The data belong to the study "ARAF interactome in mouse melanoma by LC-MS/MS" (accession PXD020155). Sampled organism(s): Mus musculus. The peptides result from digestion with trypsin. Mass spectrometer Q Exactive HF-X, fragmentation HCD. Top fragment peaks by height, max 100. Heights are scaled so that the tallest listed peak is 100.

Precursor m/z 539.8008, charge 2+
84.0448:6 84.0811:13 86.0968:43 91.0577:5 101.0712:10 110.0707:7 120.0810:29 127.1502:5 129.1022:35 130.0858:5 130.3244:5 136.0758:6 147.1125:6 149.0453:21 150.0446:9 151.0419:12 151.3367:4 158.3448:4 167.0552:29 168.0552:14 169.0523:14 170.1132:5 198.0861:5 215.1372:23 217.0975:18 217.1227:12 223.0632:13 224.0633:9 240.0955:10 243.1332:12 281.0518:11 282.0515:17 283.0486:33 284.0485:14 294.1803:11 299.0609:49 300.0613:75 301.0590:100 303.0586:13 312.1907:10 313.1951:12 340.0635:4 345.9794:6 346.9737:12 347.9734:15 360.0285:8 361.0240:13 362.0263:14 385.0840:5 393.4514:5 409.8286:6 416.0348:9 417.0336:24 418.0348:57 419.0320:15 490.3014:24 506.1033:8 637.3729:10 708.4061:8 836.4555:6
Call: IEQAFPVFK (confidence 0.99)
Chemical formula: C53H79N11O13 | Theoretical neutral mass: 1077.5859 Da | Backbone bonds with an ion: 6 of 8 | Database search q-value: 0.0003 | Source protein: Putative gag-pol protein (gag-pol, A0A346I7J8) | Measured neutral mass: 1077.587 Da | Order taken from the database: I1-E2, P6-V7
Fragment matches: 84.0448: imm. E-H2O, 84.0811: imm. K-NH3, 86.0968: imm. L/I, 101.0712: imm. Q, 120.0810: imm. F, 129.1022: y1-H2O, 130.0858: y1-NH3, 147.1125: y1, 215.1372: a2, 243.1332: b2, 294.1803: y2, 490.3014: y4, 637.3729: y5, 708.4061: y6